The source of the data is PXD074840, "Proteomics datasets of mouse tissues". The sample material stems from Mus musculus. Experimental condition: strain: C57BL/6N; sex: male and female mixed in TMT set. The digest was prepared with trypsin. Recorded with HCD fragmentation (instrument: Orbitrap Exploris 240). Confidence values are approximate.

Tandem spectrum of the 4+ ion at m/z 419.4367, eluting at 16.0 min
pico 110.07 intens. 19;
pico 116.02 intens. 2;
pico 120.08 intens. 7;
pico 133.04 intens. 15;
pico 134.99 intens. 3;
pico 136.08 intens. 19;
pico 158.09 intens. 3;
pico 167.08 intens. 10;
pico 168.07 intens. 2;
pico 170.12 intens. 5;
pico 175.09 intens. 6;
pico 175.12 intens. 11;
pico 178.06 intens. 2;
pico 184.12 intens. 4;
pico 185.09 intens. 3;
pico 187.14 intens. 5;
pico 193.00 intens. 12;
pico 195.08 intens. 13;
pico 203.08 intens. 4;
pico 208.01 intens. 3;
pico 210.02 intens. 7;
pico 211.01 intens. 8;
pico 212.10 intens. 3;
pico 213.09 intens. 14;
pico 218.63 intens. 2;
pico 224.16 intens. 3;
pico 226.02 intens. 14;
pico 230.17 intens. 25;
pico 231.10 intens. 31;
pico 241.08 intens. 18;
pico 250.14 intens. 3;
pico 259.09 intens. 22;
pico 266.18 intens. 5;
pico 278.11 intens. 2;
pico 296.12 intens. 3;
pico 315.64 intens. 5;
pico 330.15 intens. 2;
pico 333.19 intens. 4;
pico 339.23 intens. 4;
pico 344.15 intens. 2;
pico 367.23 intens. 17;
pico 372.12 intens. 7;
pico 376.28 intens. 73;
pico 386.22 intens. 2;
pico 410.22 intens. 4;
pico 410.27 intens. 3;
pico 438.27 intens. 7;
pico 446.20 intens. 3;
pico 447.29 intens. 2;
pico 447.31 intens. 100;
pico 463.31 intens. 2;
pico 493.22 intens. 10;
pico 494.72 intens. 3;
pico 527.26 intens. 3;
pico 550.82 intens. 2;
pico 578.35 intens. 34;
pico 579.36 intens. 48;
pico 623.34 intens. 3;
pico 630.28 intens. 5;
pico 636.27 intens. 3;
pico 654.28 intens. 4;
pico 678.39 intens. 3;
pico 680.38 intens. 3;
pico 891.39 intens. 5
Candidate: (+229.16)-HC(+57.02)C(+57.02)PGGFHC(+57.02)SAR (99%)
Chemical formula: C65[13C]4H104N23[15N]O19S3; Source protein: Progranulin (Grn, P28798); Position in protein: 553-564; Neutral mass: 1673.718 Da
Identified fragments:
* 175.12 = y1
* 333.19 = y3
* 493.22 = y4
* 630.28 = y5
* 315.64 = y5(2+)
* 891.39 = y8
* 446.20 = y8(2+)
* 494.72 = y9(2+)
* 330.15 = y9(3+)
* 367.23 = b1
* 184.12 = b1(2+)
* 527.26 = b2
* 344.15 = b3(2+)
* 158.09 = y1-NH3
* 339.23 = a1
* 110.07 = H immonium
* 120.08 = F immonium
* 133.04 = C(cam) immonium
* 230.17 = tag ion